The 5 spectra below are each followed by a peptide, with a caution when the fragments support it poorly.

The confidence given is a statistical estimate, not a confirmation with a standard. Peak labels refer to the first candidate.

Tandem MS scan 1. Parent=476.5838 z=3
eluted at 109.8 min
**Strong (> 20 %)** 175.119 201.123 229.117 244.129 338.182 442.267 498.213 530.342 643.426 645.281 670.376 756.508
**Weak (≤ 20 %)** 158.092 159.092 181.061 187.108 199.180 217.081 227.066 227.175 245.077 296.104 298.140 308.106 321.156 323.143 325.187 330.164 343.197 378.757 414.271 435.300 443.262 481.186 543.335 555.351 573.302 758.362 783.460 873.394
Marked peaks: [(175.119, "y1 +R"), (338.182, "y2 +Y"), (498.213, "y3 +C[+57.0215]"), (645.281, "y4 +F"), (323.143, "y4^2+"), (758.362, "y5 +I"), (873.394, "y6 +D"), (244.129, "b2 +KD"), (343.197, "b3 +V"), (442.267, "b4 +V"), (555.351, "b5 +L"), (670.376, "b6 +D"), (783.460, "b7 +I"), (158.092, "y1-17"), (321.156, "y2-17"), (481.186, "y3-17"), (325.187, "b3-18"), (414.271, "a4"), (201.123, "internal LD-28"), (229.117, "internal LD"), (308.106, "internal FC[+57.0215]")]
Top candidate: KDVVLDIFC[+57.0215]YR - 50%; or KDVVIDIFC[+57.0215]YR - 50%
Measured neutral mass: 1426.730 Da

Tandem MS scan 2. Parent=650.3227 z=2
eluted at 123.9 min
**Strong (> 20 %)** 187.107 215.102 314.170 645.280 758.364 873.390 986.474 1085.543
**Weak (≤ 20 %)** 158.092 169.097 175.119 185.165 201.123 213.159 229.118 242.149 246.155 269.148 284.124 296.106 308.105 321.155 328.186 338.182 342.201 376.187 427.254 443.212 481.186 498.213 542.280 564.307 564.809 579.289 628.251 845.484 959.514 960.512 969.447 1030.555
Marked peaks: [(175.119, "y1 +R"), (338.182, "y2 +Y"), (498.213, "y3 +C[+57.0215]"), (645.280, "y4 +F"), (758.364, "y5 +I"), (873.390, "y6 +D"), (986.474, "y7 +L"), (1085.543, "y8 +V"), (215.102, "b2 +DV"), (314.170, "b3 +V"), (427.254, "b4 +L"), (542.280, "b5 +D"), (158.092, "y1-17"), (321.155, "y2-17"), (481.186, "y3-17"), (628.251, "y4-17"), (969.447, "y7-17"), (187.107, "a2"), (185.165, "internal VL-28"), (201.123, "internal LD-28"), (213.159, "internal VL"), (229.118, "internal LD"), (308.105, "internal FC[+57.0215]"), (328.186, "internal VLD"), (342.201, "internal LDI"), (376.187, "internal DIF")]
Top candidate: DVVLDIFC[+57.0215]YR - 50%; or DVVIDIFC[+57.0215]YR - 50%
Measured neutral mass: 1298.631 Da

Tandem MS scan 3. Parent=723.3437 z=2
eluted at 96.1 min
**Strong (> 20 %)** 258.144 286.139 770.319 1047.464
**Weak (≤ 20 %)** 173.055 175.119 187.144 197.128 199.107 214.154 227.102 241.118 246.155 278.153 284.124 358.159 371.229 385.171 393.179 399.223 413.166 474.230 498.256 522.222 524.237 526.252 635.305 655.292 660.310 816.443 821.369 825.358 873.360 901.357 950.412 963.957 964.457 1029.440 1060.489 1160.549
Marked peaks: [(278.153, "y2 +MK"), (393.179, "y3 +D"), (522.222, "y4 +E"), (635.305, "y5 +I"), (821.369, "y7 +GE"), (950.412, "y8 +E"), (1047.464, "y9 +P"), (524.237, "y9^2+"), (1160.549, "y10 +I"), (173.055, "b2 +DG"), (286.139, "b3 +L"), (399.223, "b4 +I"), (258.144, "a3"), (371.229, "a4"), (199.107, "internal PE-28"), (227.102, "internal PE"), (284.124, "internal PEG"), (358.159, "internal IED"), (413.166, "internal PEGE"), (526.252, "internal PEGEI"), (655.292, "internal PEGEIE")]
Top candidate: DGLIPEGEIEDMK - 99%
Explained intensity: 83%
Source protein: 2-oxoglutarate dehydrogenase E1 component (sucA, Q5LXC7)
Measured neutral mass: 1444.673 Da

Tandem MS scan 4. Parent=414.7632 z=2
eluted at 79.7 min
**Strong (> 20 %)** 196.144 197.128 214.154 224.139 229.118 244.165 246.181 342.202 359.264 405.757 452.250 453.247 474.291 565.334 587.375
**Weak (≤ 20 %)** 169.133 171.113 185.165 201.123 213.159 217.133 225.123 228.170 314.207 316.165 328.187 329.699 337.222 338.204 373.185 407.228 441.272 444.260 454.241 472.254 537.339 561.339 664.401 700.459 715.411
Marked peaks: [(246.181, "y2 +VK"), (359.264, "y3 +I"), (474.291, "y4 +D"), (587.375, "y5 +L"), (700.459, "y6 +I"), (228.170, "y2-18"), (224.139, "b2-18"), (225.123, "b2-17"), (337.222, "b3-18"), (338.204, "b3-17"), (452.250, "b4-18"), (565.334, "b5-18"), (664.401, "b6-18"), (214.154, "a2"), (405.757, "parent-18^2+"), (185.165, "internal IV-28"), (201.123, "internal LD-28"), (213.159, "internal IV"), (229.118, "internal LD"), (328.187, "internal DIV"), (342.202, "internal ILD"), (441.272, "internal LDIV")]
Top candidate: QILDIVK - 50%; or QIIDIVK - 50%
Measured neutral mass: 827.512 Da

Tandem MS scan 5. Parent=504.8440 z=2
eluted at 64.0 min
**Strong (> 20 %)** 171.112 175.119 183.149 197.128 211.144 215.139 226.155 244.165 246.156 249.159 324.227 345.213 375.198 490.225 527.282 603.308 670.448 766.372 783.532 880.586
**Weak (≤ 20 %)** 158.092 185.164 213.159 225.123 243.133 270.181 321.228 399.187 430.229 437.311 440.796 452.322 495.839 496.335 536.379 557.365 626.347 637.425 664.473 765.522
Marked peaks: [(244.165, "y2 +PK"), (345.213, "y3 +T"), (557.365, "y5 +LV"), (670.448, "y6 +I"), (783.532, "y7 +L"), (880.586, "y8 +P"), (440.796, "y8^2+"), (226.155, "b2 +KP"), (452.322, "b4 +LI"), (664.473, "b6 +LV"), (765.522, "b7 +T"), (270.181, "y5-18^2+"), (321.228, "b3-18"), (324.227, "b6-17^2+"), (495.839, "parent-18^2+"), (496.335, "parent-17^2+"), (437.311, "internal PLIL"), (536.379, "internal PLILV"), (637.425, "internal PLILVT")]
Top candidate: KPLILVTPK - 99%
Explained intensity: 35%
Source protein: 2-oxoglutarate dehydrogenase E1 component (sucA, Q5LXC7)
Measured neutral mass: 1007.673 Da
Looks chimeric with: EIYLDEAR/2 at m/z 504.75, with y1 175.119, b2 243.133, y2 246.156, y3 375.198, y4 490.225, y5 603.308, y6 766.372

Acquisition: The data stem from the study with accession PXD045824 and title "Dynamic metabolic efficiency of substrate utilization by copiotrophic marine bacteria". The study's record names Alteromonas macleodii and Ruegeria pomeroyi DSS-3. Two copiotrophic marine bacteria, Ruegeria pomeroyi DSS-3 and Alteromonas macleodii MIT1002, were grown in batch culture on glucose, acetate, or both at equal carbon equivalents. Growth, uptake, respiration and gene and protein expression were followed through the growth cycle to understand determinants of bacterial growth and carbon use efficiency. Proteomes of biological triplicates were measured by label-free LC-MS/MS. Sample details: strain: DSS-3; material: cells; medium: acetate. Digestion protease: trypsin. The peptides were measured on Orbitrap Fusion.